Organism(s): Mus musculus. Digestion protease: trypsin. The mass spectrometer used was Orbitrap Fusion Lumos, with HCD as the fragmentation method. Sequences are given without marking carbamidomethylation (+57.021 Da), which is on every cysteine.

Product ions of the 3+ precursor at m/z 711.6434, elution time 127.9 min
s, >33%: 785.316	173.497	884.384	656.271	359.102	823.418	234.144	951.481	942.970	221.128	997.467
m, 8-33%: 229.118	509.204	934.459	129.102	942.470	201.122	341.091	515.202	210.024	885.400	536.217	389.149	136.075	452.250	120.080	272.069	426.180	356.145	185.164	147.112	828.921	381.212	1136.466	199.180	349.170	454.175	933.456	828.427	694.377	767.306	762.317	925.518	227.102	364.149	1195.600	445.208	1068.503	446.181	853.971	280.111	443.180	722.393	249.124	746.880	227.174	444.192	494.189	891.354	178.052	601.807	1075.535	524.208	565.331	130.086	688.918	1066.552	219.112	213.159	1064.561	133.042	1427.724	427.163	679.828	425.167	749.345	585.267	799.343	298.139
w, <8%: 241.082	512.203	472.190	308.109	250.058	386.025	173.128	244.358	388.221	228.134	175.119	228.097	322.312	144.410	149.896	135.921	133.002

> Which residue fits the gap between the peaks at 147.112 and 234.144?
Gap 87.032: serine (S), residue mass 87.032.

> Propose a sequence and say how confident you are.
- VECFPEESSALVEFCDSK 99%

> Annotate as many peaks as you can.
y1 = 147.11; y2 = 234.14; y3 = 349.17; y4 = 509.20; y5 = 656.27; y6 = 785.32; y7 = 884.38; y8 = 997.47; y9 = 1068.50; y14++ = 799.34; b2 = 229.12; b3 = 389.15; b4 = 536.22; b6 = 762.32; b7 = 891.35; b10 = 1136.47; y1-H2O = 129.10; y1-NH3 = 130.09; y6-H2O = 767.31; a2 = 201.12; int PEE = 356.15; int PEES = 443.18; imm(F) = 120.08; imm(C(cam)) = 133.04

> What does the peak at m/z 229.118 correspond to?
m/z 229.118: b2, the first 2 residues (VE), charge 1+.